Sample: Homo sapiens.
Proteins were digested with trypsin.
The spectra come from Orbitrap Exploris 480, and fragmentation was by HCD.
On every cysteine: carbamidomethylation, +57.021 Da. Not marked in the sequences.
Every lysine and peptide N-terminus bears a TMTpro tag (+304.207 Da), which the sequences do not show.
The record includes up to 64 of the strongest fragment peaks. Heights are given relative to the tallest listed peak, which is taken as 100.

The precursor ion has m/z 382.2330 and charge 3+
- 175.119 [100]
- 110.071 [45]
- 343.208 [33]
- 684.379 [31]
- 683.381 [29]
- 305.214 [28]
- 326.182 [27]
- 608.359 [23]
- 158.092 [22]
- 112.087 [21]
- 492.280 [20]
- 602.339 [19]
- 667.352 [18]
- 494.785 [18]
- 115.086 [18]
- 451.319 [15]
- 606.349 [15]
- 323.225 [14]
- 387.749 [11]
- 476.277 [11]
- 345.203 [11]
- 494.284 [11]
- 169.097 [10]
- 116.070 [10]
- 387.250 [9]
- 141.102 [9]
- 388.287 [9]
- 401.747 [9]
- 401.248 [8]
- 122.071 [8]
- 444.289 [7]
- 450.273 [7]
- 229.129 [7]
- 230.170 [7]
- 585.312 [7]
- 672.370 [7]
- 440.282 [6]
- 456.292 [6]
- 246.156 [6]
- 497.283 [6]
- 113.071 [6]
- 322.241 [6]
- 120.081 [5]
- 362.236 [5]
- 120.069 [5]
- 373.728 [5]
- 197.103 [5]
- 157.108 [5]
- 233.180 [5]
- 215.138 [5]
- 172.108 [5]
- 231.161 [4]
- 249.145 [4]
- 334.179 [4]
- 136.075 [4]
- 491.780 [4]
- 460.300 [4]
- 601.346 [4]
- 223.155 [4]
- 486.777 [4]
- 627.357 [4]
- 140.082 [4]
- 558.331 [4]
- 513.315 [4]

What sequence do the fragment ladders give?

The precursor, m/z 382.2330 with charge state 3+, has neutral mass 1143.677 Da.

y series, read from the C-terminus, beginning at water plus a proton (19.018):
y1 175.119: +156.101 = R
y2 246.156: +71.037 = A
y3 343.208: +97.052 = P
y4 456.292: +113.084 = L/I
y6 627.357: +171.065 = a gap consistent with G + N
y7 684.379: +57.022 = G
Taking the last y ion from MH+ leaves 460.31 = R with the terminal +304.21

That gives RG[gap 171.065]LPAR; these steps do not settle the rest. L stands for leucine or isoleucine, which have the same mass.

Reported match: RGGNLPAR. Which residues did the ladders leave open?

171.065 = GN (calculated 171.064)
Calculated mass 1143.680 Da; observed 1143.677 Da.

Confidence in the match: very strong
Peaks accounted for: y1 (175.119), y2 (246.156), y3 (343.208), y3++ (172.108), y4 (456.292), y6 (627.357), y7 (684.379), b1++ (231.161), b4++ (345.203), b5++ (401.747), b6++ (450.273), y1-H2O (157.108), y1-NH3 (158.092), y2-NH3 (229.129), y3-NH3 (326.182), y7-NH3 (667.352), y7-NH3++ (334.179), b3-NH3 (558.331), b4-NH3 (672.370), R-NH3 immonium (112.087), cleaved tag (305.214)